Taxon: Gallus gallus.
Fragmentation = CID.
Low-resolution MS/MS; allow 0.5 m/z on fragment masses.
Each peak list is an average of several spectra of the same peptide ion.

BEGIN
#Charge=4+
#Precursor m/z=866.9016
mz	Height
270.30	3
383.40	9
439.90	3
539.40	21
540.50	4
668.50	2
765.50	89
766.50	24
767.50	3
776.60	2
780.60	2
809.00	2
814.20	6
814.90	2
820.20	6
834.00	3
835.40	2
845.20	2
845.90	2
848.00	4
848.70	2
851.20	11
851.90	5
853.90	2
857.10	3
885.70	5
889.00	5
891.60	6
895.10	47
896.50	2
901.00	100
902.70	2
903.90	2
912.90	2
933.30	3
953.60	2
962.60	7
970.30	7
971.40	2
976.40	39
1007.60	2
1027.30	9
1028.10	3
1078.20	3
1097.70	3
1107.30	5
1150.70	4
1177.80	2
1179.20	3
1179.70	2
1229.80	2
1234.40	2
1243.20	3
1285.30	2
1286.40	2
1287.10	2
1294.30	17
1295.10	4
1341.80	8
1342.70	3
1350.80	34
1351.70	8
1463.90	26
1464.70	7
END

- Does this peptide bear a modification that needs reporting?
  Yes, record carbamidomethylation on C9 and carbamidomethylation on C19.

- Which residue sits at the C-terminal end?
  Arginine (R)

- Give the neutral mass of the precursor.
  By the relation M = (m/z − 1.00728) × 4, M is 3463.577 Da.

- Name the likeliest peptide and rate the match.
  SKPWGENIC[+57.0215]NHVEDASVEC[+57.0215]SGTEIPEPGPLR (secure, 99%)

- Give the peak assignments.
    539.40 y5
  668.50 y6
  765.50 y7
  383.40 y7++
  439.90 y8++
  1007.60 y9
  834.00 b14++
  912.90 b16++
  962.60 b17++
  1027.30 b18++
  1150.70 b20++
  1179.20 b21++
  1229.80 b22++
  1294.30 b23++
  1350.80 b24++
  901.00 b24+++
  1463.90 b26++
  976.40 b26+++
  540.50 y5 M+1
  766.50 y7 M+1

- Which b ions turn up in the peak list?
  b14, b16, b17, b18, b20, b21, b22, b23, b24 and b26.